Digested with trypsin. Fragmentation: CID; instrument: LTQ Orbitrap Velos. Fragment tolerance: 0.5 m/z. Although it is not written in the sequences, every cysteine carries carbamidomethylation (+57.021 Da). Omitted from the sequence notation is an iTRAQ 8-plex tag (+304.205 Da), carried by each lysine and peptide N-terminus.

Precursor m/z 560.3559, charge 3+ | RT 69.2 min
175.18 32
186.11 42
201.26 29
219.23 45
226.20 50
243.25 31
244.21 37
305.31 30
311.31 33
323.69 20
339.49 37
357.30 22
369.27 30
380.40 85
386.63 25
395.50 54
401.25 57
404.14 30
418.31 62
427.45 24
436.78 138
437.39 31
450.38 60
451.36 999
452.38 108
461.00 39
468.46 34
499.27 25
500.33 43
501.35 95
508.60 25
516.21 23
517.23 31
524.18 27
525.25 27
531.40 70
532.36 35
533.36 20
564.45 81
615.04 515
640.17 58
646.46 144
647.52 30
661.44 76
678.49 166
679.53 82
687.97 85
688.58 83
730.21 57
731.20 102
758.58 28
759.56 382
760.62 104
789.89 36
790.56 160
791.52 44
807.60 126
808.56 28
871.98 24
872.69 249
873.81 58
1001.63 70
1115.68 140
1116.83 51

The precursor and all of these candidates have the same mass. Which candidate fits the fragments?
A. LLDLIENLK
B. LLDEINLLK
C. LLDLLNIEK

A: LLDLIENLK. b and y ions matched in the spectrum: 16 for A, 11 for B and 11 for C.

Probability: 0.99
Identified fragments: 226.20 is y1^2+, 380.40 is b4^2+, 418.31 is b1, 436.78 is b5^2+, 451.36 is y1, 452.38 is y1 isotope, 461.00 is y5^2+, 501.35 is b6^2+, 531.40 is b2, 564.45 is y2, 615.04 is b8^2+, 646.46 is b3, 647.52 is b3 isotope, 661.44 is y3-17, 678.49 is y3, 679.53 is y3 isotope, 759.56 is b4, 760.62 is b4 isotope, 790.56 is y4-17, 791.52 is y4-17 isotope, 807.60 is y4, 808.56 is y4 isotope, 872.69 is b5, 873.81 is b5 isotope, 1001.63 is b6, 1115.68 is b7, 1116.83 is b7 isotope